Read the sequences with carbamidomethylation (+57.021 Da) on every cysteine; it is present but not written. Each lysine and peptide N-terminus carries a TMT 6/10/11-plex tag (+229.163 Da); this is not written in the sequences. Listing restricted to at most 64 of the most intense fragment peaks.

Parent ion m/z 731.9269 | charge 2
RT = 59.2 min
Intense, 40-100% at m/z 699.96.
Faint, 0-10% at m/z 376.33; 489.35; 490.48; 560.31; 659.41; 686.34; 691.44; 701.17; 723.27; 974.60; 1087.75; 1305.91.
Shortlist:
- M[+15.9949]GQQNVALK 0.90
Chemical formula: C57[13C]8H113N15[15N]2O18S
Species: Paratrimastix pyriformis
Residues the ladder does not order: M1-A7
Identified fragments: 376.33 = y1, 489.35 = y2, 974.60 = b7

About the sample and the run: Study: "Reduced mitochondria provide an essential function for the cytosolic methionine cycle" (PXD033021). Sample species: Paratrimastix pyriformis. Sample details: material: cells; tmt channels: differential centrifugation subcellular fractions (LOPIT). Protein digestion was performed with trypsin. Instrument = Orbitrap Fusion; fragmentation = CID. Fragment masses are of low resolution, good to about 0.5 m/z.